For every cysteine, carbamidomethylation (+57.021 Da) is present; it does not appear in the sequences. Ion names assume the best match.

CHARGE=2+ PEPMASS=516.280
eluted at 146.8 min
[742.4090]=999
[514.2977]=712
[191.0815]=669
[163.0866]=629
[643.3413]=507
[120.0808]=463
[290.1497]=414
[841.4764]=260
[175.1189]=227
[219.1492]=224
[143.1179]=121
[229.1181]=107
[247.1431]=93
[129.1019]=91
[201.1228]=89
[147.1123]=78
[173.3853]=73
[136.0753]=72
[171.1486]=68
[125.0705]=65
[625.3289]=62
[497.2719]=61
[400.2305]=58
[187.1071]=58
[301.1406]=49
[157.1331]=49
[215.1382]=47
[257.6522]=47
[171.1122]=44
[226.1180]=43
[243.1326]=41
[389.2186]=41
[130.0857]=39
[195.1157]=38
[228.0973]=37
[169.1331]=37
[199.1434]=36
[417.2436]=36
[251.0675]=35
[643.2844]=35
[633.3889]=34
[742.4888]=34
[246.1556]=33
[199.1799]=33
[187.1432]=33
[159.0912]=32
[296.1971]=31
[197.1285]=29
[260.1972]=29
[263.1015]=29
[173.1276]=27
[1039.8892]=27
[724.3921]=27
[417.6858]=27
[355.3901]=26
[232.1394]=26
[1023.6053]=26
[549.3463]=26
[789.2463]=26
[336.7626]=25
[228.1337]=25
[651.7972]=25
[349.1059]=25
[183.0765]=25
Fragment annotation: 175.1189 -> y1+ +R, 417.2436 -> y3+ +LE, 514.2977 -> y4+ +P, 257.6522 -> y4++, 643.3413 -> y5+ +E, 742.4090 -> y6+ +V, 841.4764 -> y7+ +V, 191.0815 -> b1+ +[+43.0058]-F, 290.1497 -> b2+ +V, 389.2186 -> b3+ +V, 497.2719 -> y4-NH3+, 625.3289 -> y5-H2O+, 724.3921 -> y6-H2O+, 163.0866 -> a1+, 171.1486 -> internal-VV-CO, 199.1434 -> internal-VV, 201.1228 -> internal-VE-CO, 215.1382 -> internal-LE-CO, 229.1181 -> internal-VE, 243.1326 -> internal-LE, 120.0808 -> F immonium
Best match: [+43.0058]-FVVEPLER (confidence 85%)
Explained intensity: 74%
Bonds covered: 6 of 7
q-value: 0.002
Neutral mass: 1030.545 Da
Residues the ladder does not order: L6-E7

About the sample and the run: Conditions of this sample: organism: human gut microbiota; material: fecal microbes (stool). Peptides were produced with trypsin as the protease. Peptides were fragmented with HCD and the spectra were recorded on Orbitrap Fusion.